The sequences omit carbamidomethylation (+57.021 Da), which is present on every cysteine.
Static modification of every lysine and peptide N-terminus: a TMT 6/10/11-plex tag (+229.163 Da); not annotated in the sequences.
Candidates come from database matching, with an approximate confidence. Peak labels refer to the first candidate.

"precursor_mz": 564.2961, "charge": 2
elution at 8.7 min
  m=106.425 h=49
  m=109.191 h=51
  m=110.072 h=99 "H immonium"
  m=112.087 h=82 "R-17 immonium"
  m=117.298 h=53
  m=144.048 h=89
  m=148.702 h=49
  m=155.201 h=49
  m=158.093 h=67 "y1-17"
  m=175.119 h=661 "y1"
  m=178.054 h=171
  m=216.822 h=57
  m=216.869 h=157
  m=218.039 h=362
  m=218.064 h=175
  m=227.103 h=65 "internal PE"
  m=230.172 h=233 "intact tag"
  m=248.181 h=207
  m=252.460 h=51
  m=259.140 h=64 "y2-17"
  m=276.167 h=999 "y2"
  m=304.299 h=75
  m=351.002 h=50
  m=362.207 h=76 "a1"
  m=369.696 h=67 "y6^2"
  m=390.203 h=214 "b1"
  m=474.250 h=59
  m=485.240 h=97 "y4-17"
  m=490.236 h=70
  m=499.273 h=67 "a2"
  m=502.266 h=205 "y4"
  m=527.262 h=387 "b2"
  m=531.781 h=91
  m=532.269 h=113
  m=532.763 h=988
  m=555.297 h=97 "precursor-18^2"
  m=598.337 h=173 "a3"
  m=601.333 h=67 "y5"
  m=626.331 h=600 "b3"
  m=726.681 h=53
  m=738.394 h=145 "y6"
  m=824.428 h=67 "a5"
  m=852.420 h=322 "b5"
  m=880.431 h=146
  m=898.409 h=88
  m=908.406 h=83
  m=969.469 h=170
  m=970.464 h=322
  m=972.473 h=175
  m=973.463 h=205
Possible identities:
#1 CHVPETR (secure)
Mods: only the fixed ones | Formula: C44[13C]4H79N14[15N]O14S | Monoisotopic mass: 1126.5756 Da | Bond coverage: 5 of 6 | Protein's organism: Rattus norvegicus | Measured neutral mass: 1126.578 Da | Order not shown by the fragments: P4-E5

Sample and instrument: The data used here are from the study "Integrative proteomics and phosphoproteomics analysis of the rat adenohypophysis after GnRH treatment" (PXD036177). The sample material stems from Rattus norvegicus. Peptides were produced with trypsin as the protease. Precursors were fragmented using HCD; instrument: Q Exactive HF.